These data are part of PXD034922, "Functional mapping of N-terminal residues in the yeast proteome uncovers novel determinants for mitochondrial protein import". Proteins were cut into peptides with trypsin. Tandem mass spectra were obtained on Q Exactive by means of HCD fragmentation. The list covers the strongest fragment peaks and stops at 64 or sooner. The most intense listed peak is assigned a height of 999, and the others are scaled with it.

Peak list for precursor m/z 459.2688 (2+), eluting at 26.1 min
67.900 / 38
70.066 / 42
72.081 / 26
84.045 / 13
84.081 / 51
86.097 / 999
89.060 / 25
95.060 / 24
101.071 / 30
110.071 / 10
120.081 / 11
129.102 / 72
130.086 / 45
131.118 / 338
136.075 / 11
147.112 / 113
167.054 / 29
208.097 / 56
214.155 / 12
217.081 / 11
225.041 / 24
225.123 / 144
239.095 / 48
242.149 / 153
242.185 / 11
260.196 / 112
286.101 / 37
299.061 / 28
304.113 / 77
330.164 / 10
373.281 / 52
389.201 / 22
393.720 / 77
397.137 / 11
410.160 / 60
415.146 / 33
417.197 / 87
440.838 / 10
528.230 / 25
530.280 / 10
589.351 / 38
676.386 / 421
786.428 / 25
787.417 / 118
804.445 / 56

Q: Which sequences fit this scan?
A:
1. LQSSEILK	almost certain

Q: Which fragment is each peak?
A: 84.045 Imm-E-H2O, 84.081 Imm-K-NH3, 86.097 Imm-L/I, 101.071 Imm-Q, 129.102 y(1)-H2O, 130.086 y(1)-NH3, 147.112 y(1), 214.155 a(2), 217.081 internal-SE, 225.123 b(2)-NH3, 242.149 b(2), 242.185 y(2)-H2O, 260.196 y(2), 286.101 internal-SSE-H2O, 304.113 internal-SSE, 330.164 internal-SEI, 373.281 y(3), 393.720 y(7)-H2O^2, 417.197 internal-SSEI, 528.230 b(5)-NH3, 589.351 y(5), 676.386 y(6), 786.428 y(7)-H2O, 787.417 y(7)-NH3, 804.445 y(7)